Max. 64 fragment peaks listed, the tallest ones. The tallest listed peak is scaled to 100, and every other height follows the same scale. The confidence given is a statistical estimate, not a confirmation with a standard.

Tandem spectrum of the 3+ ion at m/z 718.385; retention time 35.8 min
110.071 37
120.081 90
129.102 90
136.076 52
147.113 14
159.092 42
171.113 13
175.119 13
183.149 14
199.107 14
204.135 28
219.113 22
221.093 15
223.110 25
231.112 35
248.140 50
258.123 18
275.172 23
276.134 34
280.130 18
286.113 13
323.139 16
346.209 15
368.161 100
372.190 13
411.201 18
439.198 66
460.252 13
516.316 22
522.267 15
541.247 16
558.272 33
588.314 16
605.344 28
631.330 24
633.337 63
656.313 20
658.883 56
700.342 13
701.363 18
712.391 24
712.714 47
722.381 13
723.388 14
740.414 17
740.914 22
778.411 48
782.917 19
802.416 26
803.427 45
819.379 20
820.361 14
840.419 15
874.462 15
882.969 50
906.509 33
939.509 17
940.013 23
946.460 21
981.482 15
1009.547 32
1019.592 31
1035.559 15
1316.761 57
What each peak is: [(147.113, "y1"), (204.135, "y2"), (275.172, "y3"), (346.209, "y4"), (516.316, "y6"), (778.411, "y8"), (906.509, "y9"), (1019.592, "y10"), (1316.761, "y13"), (658.883, "y13++"), (740.414, "y14++"), (882.969, "y17++"), (939.509, "y18++"), (276.134, "b2"), (129.102, "y1-H2O"), (874.462, "y17-NH3++"), (258.123, "b2-H2O"), (372.190, "b3-NH3"), (656.313, "b6-H2O"), (819.379, "b7-H2O"), (820.361, "b7-NH3"), (248.140, "a2"), (712.714, "precursor-NH3+++"), (171.113, "int IG"), (199.107, "int PT"), (286.113, "int GNN"), (120.081, "immonium F"), (136.076, "immonium Y"), (740.914, "y14++ 13C"), (940.013, "y18++ 13C")]
Assignment: QFIGNNYPTVLKFDGLAAGK (prob. 0.99)
Modifications: none | Molecular formula: C100H153N25O28 | Calculated monoisotopic mass: 2152.1317 Da | Share of listed intensity explained: 52% | Source protein: Phosphoribosylamine--glycine ligase (purD, B2UN65) | Protein positions: 131-150 | Species: Akkermansia muciniphila | Precursor neutral mass: 2152.133 Da

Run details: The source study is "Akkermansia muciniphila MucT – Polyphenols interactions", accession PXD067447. The sample was taken from Akkermansia muciniphila ATCC BAA-835. Conditions of this sample: strain: MucT (ATCC BAA-835); material: cells; medium: basal medium; treatment: vehicle control; time: 12 h. The peptides come from proteins digested with trypsin. Acquisition details: instrument Orbitrap Exploris 480, fragmentation HCD.